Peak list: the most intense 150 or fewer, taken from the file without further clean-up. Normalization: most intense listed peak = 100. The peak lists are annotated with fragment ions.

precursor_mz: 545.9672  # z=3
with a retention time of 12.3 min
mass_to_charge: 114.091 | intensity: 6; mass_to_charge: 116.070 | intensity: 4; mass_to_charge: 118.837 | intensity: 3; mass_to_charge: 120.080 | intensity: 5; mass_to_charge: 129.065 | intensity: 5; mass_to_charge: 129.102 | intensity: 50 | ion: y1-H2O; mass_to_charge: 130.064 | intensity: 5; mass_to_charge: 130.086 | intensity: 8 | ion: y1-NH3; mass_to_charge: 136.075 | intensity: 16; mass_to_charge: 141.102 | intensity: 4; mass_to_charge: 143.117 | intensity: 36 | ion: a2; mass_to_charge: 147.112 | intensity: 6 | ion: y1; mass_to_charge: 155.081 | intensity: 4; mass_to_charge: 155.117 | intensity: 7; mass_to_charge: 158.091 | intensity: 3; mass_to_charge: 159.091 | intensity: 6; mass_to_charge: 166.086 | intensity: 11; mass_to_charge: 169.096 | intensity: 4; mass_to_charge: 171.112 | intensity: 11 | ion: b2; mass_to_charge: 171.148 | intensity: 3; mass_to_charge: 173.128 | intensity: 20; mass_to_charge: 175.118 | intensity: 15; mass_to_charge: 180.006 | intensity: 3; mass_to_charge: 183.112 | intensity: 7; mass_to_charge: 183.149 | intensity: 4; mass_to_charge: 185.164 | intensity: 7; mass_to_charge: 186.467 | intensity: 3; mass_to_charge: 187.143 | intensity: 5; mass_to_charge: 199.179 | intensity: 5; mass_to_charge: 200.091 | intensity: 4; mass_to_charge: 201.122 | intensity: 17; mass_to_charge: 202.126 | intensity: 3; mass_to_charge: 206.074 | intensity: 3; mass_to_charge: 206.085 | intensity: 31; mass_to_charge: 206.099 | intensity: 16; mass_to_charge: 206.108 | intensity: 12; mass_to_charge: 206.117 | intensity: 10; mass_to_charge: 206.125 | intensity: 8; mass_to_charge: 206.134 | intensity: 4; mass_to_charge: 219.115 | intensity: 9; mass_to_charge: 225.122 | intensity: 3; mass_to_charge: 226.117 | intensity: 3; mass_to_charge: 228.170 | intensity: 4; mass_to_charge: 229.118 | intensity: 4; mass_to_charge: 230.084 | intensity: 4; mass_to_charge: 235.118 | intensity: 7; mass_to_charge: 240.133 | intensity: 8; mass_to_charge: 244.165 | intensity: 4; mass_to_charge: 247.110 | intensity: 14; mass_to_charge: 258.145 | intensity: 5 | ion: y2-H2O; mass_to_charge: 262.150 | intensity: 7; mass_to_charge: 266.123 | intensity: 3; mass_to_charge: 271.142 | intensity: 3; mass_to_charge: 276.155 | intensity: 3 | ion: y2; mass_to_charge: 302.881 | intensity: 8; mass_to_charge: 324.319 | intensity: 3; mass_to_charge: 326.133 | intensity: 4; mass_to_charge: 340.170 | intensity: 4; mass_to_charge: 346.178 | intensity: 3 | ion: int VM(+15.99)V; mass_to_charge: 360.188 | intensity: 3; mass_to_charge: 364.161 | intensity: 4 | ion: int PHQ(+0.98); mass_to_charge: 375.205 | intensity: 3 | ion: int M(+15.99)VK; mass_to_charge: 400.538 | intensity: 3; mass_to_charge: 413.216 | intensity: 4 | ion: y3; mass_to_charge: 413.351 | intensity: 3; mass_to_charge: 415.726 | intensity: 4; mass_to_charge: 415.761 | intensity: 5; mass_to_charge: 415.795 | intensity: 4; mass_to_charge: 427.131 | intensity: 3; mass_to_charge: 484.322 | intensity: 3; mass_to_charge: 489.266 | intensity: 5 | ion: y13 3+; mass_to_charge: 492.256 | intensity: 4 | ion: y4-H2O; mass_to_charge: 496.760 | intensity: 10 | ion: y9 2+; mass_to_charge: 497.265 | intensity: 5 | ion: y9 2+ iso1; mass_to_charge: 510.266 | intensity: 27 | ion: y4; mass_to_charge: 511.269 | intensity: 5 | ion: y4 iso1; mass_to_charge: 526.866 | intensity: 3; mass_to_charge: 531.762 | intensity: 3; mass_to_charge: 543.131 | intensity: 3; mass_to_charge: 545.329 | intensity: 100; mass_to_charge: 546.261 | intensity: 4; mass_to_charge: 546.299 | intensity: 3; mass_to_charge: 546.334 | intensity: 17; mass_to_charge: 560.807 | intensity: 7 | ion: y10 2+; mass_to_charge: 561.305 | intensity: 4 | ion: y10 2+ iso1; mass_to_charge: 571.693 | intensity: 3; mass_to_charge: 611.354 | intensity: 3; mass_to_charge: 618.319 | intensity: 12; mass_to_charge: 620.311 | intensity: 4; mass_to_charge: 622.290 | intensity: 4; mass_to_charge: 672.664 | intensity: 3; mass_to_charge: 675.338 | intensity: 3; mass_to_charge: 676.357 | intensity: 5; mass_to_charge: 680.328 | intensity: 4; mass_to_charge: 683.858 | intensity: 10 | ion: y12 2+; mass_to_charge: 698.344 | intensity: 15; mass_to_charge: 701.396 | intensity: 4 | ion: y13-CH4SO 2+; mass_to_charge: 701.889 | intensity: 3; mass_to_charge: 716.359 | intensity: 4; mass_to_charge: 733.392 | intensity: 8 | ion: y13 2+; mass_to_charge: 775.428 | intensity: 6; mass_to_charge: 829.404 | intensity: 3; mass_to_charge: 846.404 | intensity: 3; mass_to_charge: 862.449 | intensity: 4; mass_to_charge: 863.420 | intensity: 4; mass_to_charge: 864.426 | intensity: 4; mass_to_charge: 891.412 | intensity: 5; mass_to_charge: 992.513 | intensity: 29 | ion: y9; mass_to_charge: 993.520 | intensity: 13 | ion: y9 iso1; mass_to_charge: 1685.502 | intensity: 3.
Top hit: GLVM(+15.99)VKPGSIQPHQ(+0.98)K
Confidence in the match: 0.99
Lower-ranked matches: none
PTMs: oxidation on M4 and deamidation on Q14
Chemical formula: C72H122N20O21S
Precursor mass error: -1.0 ppm
Bond coverage: 8 of 14
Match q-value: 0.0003
From protein: Elongation factor Tu, mitochondrial (Tufm, Q8BFR5)
Location: 337-351
Protein's organism: Mus musculus
Residues the ladder does not order: G1-L2, M4-V5, P7-Q11

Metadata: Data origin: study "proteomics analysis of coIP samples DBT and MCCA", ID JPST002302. Origin (species): Mus musculus. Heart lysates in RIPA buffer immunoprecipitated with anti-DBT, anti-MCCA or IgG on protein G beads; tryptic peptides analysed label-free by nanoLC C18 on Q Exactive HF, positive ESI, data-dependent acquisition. Sample details: genotype: wild type; treatment: anti-MCCA antibody pull-down. Proteins were cut into peptides with trypsin. Dissociation method: HCD.